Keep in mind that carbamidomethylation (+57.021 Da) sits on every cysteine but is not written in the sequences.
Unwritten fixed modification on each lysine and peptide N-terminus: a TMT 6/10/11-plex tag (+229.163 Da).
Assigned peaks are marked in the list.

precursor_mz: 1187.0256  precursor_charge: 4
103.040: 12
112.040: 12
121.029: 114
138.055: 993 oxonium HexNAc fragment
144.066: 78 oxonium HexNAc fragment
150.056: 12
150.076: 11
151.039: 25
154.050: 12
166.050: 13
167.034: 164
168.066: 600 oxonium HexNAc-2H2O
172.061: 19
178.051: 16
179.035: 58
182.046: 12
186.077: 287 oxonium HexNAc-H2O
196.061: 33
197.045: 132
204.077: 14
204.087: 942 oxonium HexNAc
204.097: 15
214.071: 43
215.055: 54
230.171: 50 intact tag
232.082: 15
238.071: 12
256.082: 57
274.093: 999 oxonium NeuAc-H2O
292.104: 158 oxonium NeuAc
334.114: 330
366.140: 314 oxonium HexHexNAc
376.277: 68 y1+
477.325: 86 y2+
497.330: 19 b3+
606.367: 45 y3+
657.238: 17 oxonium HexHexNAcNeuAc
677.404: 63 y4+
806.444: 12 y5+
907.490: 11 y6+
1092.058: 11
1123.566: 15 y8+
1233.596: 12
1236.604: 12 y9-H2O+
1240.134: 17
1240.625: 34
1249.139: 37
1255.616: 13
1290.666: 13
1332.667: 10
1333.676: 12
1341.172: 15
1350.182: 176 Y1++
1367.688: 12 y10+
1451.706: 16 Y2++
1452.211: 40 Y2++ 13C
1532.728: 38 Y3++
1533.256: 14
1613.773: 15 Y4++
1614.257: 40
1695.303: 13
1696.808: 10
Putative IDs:
  GPISCNATVLMSETEAETK carrying about 2247 Da of N-glycan of unsettled composition, taking the precursor as the M+2 isotope peak	90%
Observed mass: 4744.073 Da

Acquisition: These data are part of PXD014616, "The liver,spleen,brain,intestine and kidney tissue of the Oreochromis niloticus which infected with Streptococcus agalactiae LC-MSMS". Organism(s): Oreochromis niloticus niloticus. The sample: fraction: 5. enzyme=trypsin. The spectra come from Q Exactive, and fragmentation was by HCD.